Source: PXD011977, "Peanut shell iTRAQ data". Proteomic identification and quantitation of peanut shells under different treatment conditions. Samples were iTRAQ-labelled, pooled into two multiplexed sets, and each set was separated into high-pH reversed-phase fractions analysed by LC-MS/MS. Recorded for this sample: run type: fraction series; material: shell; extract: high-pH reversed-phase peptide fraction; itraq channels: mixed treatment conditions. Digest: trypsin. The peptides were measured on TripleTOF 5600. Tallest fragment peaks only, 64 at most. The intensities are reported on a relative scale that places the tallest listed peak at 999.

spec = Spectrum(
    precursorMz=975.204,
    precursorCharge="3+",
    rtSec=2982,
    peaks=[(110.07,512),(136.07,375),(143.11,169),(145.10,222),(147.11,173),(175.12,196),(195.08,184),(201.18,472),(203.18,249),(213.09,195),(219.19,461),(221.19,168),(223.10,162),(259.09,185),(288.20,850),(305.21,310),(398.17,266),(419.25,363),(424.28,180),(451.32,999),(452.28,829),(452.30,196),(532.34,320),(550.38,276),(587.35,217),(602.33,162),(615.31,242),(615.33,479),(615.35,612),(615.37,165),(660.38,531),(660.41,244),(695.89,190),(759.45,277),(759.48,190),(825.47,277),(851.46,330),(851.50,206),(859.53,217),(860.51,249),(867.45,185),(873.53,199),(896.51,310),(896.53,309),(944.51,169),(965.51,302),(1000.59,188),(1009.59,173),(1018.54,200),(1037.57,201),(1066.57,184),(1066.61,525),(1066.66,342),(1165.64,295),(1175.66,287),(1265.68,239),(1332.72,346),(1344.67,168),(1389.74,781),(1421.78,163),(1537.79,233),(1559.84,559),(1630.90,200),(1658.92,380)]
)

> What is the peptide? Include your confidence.
[+304.2054]-FYPLALGHEGIGVVESVGDEVK[+304.2054]
Match confidence: very strong, 99%

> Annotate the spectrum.
y1+ 451.32, y2+ 550.38, y5+ 851.46, y7+ 1037.57, y9+ 1265.68, y11+ 1421.78, b1+ 452.28, b2+ 615.35, b4+ 825.47, b5+ 896.51, b6+ 1009.59, b7+ 1066.61, b8++ 602.33, b9+ 1332.72, b10+ 1389.74, b12+ 1559.84, b13+ 1658.92, a1+ 424.28, a2+ 587.35, int GH 195.08, imm. H 110.07, imm. Y 136.07, intact tag 305.21